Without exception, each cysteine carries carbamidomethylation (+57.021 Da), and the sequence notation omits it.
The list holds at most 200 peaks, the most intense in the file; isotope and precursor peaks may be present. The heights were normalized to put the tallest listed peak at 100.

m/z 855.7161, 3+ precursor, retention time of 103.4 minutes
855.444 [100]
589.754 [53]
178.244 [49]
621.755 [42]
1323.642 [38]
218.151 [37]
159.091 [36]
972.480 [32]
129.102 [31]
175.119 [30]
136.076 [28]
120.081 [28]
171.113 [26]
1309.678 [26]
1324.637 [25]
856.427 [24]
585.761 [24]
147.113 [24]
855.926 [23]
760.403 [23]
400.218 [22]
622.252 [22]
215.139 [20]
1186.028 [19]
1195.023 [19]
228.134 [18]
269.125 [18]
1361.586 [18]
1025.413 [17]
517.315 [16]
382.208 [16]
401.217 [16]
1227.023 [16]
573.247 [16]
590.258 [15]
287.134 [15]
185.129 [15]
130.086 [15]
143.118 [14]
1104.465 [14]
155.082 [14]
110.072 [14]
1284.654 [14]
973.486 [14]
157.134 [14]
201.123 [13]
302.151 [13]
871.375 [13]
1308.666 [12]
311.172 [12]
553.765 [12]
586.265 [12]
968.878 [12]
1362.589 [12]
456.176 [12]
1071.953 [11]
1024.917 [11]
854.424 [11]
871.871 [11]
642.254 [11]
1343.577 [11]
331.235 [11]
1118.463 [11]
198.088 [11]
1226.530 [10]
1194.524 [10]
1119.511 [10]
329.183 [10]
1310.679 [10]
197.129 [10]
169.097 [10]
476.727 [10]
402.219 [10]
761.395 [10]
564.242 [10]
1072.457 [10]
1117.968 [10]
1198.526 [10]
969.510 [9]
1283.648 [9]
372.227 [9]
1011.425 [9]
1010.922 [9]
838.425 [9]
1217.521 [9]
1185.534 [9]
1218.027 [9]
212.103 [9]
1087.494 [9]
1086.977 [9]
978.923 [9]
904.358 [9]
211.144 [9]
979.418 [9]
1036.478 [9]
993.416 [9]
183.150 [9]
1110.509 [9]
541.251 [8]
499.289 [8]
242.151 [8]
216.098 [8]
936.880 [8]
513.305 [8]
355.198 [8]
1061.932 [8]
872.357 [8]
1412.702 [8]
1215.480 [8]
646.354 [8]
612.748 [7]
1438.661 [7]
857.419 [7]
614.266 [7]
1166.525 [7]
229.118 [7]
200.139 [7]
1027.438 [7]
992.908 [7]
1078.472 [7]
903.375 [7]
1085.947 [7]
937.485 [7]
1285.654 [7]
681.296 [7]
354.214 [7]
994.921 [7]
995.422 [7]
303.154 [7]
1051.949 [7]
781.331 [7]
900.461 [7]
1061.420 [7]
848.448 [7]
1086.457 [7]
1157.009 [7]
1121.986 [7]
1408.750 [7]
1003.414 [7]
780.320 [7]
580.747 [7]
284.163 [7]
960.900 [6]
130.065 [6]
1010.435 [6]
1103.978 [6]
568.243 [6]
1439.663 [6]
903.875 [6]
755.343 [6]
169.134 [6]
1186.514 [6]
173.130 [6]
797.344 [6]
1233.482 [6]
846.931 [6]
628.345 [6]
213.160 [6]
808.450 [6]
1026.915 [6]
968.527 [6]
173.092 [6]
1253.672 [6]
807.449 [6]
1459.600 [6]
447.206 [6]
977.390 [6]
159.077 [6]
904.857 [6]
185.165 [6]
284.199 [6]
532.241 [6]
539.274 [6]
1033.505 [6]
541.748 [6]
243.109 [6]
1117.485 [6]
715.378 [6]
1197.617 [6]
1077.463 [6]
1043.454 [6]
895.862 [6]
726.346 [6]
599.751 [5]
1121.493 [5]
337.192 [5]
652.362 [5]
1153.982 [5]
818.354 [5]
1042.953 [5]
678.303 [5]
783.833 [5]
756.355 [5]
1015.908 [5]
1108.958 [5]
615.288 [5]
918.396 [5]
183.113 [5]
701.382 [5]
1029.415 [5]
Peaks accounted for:
147.11,y1
218.15,y2
331.24,y3
517.32,y4
646.35,y5
760.40,y6
972.48,y8
1323.64,y11
1438.66,y12
977.39,y16++
1026.92,y17++
1226.53,y22++
171.11,b2
228.13,b3
329.18,b4
400.22,b5
513.31,b6
129.10,y1-H2O
130.09,y1-NH3
201.12,y2-NH3
628.35,y5-H2O
857.42,y7-H2O
968.88,y16-NH3++
994.92,y17-CH4SO++
1194.52,y22-CH4SO++
1217.52,y22-H2O++
311.17,b4-H2O
382.21,b5-H2O
143.12,a2
200.14,a3
372.23,a5
198.09,internal GGT-H2O
216.10,internal GGT
284.20,internal ALV
287.13,internal GGTA
456.18,internal PDNE
642.25,internal PDNEW
755.34,internal PDNEWI
120.08,immonium F
159.09,immonium W
973.49,y8 13C
995.42,y17-CH4SO++ 13C
1195.02,y22-CH4SO++ 13C
1218.03,y22-H2O++ 13C
1227.02,y22++ 13C
1324.64,y11 13C
1439.66,y12 13C
Candidate: IGGTALVENSM(+15.99)DGFFPDNEWIAK + a calcium ion in place of two protons (+37.947 Da) (site open)
ID confidence: very likely, 90%
Protein match: Copper amine oxidase-like protein (Moth_2343, Q2RG10); Taxon: Moorella thermoacetica; Neutral mass: 2564.126 Da

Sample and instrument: Source species: Moorella thermoacetica ATCC 39073. Experimental condition: strain: ATCC 39073. The sample was digested using trypsin. The instrument was Orbitrap Fusion Lumos, and the fragmentation method was HCD.